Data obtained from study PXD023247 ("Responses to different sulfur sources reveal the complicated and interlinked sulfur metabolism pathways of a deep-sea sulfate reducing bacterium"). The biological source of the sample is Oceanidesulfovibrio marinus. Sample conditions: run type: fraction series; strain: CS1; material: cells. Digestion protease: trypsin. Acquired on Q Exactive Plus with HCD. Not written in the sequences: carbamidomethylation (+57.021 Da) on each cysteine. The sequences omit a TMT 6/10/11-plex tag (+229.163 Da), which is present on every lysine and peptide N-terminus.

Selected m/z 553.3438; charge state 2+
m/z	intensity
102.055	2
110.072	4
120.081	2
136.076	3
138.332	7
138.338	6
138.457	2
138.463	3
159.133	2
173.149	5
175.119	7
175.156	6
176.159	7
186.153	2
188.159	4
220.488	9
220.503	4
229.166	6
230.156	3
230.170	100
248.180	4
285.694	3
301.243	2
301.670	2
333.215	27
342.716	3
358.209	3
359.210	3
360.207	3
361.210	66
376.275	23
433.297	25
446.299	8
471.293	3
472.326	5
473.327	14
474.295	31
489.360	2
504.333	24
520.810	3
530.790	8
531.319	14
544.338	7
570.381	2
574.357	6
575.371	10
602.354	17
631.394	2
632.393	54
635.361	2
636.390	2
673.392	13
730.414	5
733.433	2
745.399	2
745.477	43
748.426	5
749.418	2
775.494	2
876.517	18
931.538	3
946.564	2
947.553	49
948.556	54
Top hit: MLGAAGK [99%]
Modifications: only the fixed ones; Molecular formula: C43[13C]8H90N10[15N]2O12S; Precursor error: -0.0 ppm; Bonds covered: 6 of 6; Neutral mass: 1104.673 Da; Peptide ends: one end was not made by the enzyme
Fragment assignments:
376.28	y1
433.30	y2
504.33	y3
575.37	y4
632.39	y5
745.48	y6
361.21	b1
474.30	b2
531.32	b3
602.35	b4
673.39	b5
730.41	b6
333.22	a1
446.30	a2
574.36	a4
544.34	p-H2O^2
230.17	cleaved tag